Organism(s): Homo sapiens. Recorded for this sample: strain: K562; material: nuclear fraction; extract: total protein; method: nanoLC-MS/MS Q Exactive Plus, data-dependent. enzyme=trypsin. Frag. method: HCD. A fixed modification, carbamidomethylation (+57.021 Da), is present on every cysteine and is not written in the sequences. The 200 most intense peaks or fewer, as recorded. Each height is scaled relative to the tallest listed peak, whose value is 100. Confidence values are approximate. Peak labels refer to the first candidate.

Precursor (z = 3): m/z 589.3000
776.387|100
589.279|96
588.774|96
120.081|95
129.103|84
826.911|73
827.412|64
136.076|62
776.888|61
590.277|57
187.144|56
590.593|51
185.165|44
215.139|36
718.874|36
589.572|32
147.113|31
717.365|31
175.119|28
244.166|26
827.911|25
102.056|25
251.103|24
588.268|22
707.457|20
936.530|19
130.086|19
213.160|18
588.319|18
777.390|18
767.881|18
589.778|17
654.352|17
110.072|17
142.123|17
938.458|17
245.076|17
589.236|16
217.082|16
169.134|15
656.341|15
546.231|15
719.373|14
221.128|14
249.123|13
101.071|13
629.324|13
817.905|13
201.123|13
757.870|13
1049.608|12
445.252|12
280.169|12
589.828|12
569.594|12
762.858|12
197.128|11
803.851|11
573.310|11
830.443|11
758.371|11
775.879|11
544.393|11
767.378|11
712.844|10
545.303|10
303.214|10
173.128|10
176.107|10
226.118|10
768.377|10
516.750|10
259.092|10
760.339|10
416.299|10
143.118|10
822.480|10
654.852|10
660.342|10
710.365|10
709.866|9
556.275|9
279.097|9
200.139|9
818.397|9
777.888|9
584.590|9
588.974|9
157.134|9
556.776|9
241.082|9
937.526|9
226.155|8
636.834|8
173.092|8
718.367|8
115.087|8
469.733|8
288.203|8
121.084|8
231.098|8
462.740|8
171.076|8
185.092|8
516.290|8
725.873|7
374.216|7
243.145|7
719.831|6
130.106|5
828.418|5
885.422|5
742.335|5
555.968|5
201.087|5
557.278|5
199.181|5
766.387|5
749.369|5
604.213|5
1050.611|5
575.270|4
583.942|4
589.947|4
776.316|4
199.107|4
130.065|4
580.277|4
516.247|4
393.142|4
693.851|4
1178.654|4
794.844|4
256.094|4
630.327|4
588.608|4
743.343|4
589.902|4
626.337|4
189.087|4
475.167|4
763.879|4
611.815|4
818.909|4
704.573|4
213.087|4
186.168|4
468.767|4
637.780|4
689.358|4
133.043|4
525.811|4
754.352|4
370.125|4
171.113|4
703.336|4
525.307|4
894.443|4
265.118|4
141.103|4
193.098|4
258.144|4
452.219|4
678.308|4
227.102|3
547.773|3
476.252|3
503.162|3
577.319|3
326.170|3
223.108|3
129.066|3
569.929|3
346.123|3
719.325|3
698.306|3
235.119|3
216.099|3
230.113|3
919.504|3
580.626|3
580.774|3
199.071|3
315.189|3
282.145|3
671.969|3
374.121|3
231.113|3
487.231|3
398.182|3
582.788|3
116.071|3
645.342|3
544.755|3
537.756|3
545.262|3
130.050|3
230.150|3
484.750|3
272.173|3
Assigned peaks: 102.056: E immonium, 129.103: y1-H2O+, 130.086: y1-NH3+, 136.076: Y immonium, 147.113: y1+, 187.144: a2+, 197.128: b2-H2O+, 200.139: y3-NH3++, 215.139: b2+, 303.214: y2+, 346.123: internal-TDE, 374.121: internal-DEE, 393.142: internal-NDY, 416.299: y3+, 468.767: y7++, 475.167: internal-TDEE, 503.162: internal-DEEE, 525.307: y8++, 525.811: y8++ M+1, 544.393: y4+, 645.342: y10-H2O++, 654.352: y10++, 654.852: y10++ M+1, 707.457: y5+, 709.866: y11-H2O++, 710.365: y11-NH3++, 718.874: y11++, 719.373: y11++ M+1, 767.378: y12-H2O++, 767.881: y12-NH3++, 768.377: y12-NH3++ M+1, 776.387: y12++, 776.888: y12++ M+1, 777.390: y12++ M+2, 777.888: y12++ M+3, 817.905: y13-H2O++, 822.480: y6+, 826.911: y13++, 827.412: y13++ M+1, 827.911: y13++ M+2, 828.418: y13++ M+3, 919.504: y7-NH3+, 936.530: y7+, 937.526: y7+ M+1, 1049.608: y8+, 1050.611: y8+ M+1, 1178.654: y9+
Candidate: ITDEEELNDYKLRK
Match probability: 0.90
Alternative assignments: none
Molecular formula: C76H124N20O28; Monoisotopic mass: 1764.8894 Da; Mass error: -6.3 ppm; Intensity explained: 38%; From protein: Crooked neck-like protein 1 (CRNKL1, Q9BZJ0); Residues: 214-227; Organism: Homo sapiens; Observed mass: 1764.878 Da; Order not fixed by the main ion series: none